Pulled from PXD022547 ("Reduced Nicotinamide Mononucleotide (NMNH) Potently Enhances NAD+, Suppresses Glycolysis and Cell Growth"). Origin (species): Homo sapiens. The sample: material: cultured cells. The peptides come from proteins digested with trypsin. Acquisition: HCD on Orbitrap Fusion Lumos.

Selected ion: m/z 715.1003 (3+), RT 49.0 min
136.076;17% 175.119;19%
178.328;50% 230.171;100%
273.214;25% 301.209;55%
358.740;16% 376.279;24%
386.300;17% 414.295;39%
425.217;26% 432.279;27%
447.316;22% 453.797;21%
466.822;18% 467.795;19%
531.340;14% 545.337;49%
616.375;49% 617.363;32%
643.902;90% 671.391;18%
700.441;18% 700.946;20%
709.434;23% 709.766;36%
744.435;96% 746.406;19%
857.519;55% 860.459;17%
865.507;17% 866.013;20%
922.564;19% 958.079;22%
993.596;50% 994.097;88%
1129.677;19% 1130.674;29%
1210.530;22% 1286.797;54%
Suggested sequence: [TMT6plex]-AIMAQLPQEQK[TMT6plex]AK[TMT6plex] - 99%
Molecular formula: C87[13C]12H170N21[15N]3O25S | Cleavages seen: 10 of 12 | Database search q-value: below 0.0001
Peaks accounted for:
m/z 376.28: y1
m/z 447.32: y2
m/z 466.82: y4^2
m/z 531.34: y5^2
m/z 1286.80: y7
m/z 643.90: y7^2
m/z 700.44: y8^2
m/z 865.51: y11^2
m/z 301.21: b1
m/z 414.30: b2
m/z 545.34: b3
m/z 616.38: b4
m/z 744.44: b5
m/z 857.52: b6
m/z 273.21: a1
m/z 386.30: a2
m/z 709.43: prec-17^3
m/z 230.17: intact tag
m/z 700.95: y8^2 13C
m/z 709.77: prec-17^3 13C
m/z 866.01: y11^2 13C